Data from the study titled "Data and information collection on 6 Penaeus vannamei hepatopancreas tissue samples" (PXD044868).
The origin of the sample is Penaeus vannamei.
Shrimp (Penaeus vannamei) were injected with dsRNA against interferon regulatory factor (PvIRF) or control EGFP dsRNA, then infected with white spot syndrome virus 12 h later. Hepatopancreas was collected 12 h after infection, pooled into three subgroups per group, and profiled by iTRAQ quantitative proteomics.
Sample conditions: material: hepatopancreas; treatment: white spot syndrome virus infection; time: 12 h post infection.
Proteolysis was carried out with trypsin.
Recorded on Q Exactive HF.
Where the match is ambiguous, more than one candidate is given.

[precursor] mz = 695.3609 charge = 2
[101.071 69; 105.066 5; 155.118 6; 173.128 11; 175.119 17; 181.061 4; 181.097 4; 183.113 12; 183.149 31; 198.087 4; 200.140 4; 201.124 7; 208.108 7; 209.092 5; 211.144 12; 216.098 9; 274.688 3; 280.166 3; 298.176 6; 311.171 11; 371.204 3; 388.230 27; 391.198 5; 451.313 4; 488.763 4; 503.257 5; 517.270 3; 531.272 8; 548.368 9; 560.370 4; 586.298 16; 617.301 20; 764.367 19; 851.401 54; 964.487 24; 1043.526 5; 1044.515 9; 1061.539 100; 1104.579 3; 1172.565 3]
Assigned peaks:
- Q immonium, 101.071
- a2, 173.128
- y1, 175.119
- b2-18, 183.113
- int. PL-28, 183.149
- int. SQ-18, 198.087
- b2, 201.124
- int. PL, 211.144
- int. SQ, 216.098
- int. PLS-18, 280.166
- int. PLS, 298.176
- b3-18, 311.171
- y3-17, 371.204
- y3, 388.230
- y4, 503.257
- y9^2, 531.272
- y10-18^2, 586.298
- y5, 617.301
- y6, 764.367
- y7, 851.401
- y8, 964.487
- y9-18, 1043.526
- y9-17, 1044.515
- y9, 1061.539
- y10-17, 1172.565
Plausible peptides:
- LSQPLSFNDNVR: firm, 99%
Theoretical neutral mass: 1388.7048 Da
Precursor mass error: +1.7 ppm
Observed mass: 1388.707 Da
Order taken from the database: L1-S2, N10-V11